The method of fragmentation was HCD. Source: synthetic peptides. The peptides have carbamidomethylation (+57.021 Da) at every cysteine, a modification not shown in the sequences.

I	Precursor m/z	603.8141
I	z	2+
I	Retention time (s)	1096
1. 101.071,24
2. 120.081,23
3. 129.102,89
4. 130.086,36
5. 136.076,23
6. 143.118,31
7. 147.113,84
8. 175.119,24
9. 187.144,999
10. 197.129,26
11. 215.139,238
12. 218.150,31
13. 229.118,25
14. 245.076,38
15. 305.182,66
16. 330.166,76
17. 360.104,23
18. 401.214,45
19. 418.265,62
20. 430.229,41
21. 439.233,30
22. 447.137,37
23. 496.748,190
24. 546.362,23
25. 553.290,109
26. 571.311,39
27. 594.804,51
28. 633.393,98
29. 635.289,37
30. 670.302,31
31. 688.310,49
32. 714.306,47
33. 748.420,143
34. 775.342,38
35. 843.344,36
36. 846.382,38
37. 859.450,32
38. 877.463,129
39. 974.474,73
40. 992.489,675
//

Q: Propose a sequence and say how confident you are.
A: TLDEDSKLSAK [0.99]

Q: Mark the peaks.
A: 129.102: y1-H2O | 130.086: y1-NH3 | 147.113: y1 | 187.144: a2 | 197.129: b2-H2O | 215.139: b2 | 218.150: y2 | 229.118: LD internal | 245.076: DE internal | 305.182: y3 | 330.166: b3 | 360.104: DED internal | 418.265: y4 | 430.229: y8-H2O 2+ | 439.233: y8 2+ | 447.137: DEDS internal | 496.748: y9 2+ | 546.362: y5 | 553.290: y10 2+ | 594.804: prec-H2O 2+ | 633.393: y6 | 748.420: y7 | 859.450: y8-H2O | 877.463: y8 | 974.474: y9-H2O | 992.489: y9

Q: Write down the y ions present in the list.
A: y1, y2, y3, y4, y5, y6, y7, y8, y9 and y10.

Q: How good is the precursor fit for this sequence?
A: From the calculated m/z, 603.8142, an error of -0.2 ppm follows.

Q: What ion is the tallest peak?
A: At m/z 187.144 the ion is a2, which denotes the first 2 residues (TL), charge 1+, minus CO.